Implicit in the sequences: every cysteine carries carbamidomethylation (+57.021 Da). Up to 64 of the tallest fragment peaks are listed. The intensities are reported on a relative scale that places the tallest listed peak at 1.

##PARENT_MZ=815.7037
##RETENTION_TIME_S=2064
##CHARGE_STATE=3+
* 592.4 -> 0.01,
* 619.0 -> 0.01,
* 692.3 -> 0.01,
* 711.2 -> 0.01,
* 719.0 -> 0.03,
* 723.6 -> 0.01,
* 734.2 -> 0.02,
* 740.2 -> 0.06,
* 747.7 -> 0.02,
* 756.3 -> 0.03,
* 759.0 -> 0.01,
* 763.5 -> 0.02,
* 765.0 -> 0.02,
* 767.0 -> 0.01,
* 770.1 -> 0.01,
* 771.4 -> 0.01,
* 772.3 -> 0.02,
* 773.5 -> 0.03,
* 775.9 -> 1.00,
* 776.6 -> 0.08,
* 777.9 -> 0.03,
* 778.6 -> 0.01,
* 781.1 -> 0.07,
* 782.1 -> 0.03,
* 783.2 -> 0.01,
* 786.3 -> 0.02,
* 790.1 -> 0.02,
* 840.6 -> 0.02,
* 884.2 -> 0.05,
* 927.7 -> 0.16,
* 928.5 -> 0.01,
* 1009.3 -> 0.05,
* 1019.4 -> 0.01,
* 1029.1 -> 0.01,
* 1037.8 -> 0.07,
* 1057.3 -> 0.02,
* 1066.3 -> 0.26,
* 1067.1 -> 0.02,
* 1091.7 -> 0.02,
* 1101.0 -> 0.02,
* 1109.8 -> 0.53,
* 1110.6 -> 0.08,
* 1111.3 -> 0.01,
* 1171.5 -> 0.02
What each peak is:
* 719.0 = y11 2+
* 775.9 = y12 2+
* 840.6 = y13 2+
* 884.2 = y14 2+
* 927.7 = y15 2+
* 1037.8 = y17 2+
* 1066.3 = y18 2+
* 1109.8 = y19 2+
Match: NLSGGYSSQDAEEQDREFEKR - good, 90%
Mods: none; Elemental formula: C100H153N31O41; Share of listed intensity explained: 71%; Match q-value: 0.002; Protein's organism: Rattus norvegicus; Precursor neutral mass: 2444.089 Da

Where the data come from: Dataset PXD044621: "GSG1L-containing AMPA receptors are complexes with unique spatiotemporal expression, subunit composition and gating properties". Taxonomy: Rattus norvegicus. Experimental condition: material: brain membranes; extract: affinity purified protein complexes, in-gel tryptic digest. Protein cleavage by trypsin. MS/MS acquired on LTQ Orbitrap Elite. MS2 resolution: low (0.5 m/z tolerance).